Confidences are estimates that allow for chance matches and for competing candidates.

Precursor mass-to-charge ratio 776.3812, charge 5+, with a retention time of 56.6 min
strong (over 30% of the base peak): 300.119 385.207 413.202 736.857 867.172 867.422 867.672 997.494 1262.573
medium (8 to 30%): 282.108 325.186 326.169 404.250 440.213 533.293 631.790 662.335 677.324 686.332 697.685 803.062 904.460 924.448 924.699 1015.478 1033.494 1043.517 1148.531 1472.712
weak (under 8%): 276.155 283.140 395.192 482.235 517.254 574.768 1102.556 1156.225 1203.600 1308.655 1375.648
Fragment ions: 276.155 y2+, 282.108 b3-H2O+, 283.140 internal PNA, 300.119 b3+, 325.186 internal LPN, 326.169 internal PDL, 385.207 a4+, 395.192 b4-H2O+, 404.250 y3+, 413.202 b4+, 440.213 internal DLPN, 482.235 internal PNAAQ, 517.254 y8++, 533.293 y4+, 574.768 y9++, 631.790 y10++, 662.335 y5+, 677.324 y17+++, 736.857 y12++, 904.460 y7+, 1015.478 y17++, 1033.494 y8+, 1148.531 y9+, 1203.600 b22++, 1262.573 y10+, 1308.655 b24++, 1375.648 y11+, 1472.712 y12+
First choice: SPDLPNAAQAQKEEQLKIDEAEPLNDEELEEKEK [fairly confident]
PTMs: none
Mass error: -1.5 ppm
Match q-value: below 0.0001
Protein: SWI/SNF-related matrix-associated actin-dependent regulator of chromatin subfamily A member 5 (Smarca5, Q91ZW3)
Protein positions: 802-835
Observed mass: 3876.870 Da
Order taken from the database: S1-D3, P5-K17, I18-E22, E28-L29, E33-K34

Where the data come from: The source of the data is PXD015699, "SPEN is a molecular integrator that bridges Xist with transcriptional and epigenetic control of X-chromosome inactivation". The sample originates from Mus musculus. Sample details: material: nuclear extract; extract: GFP-trap immunoprecipitate. Protein digestion was performed with trypsin. These are HCD spectra acquired on Q Exactive HF-X.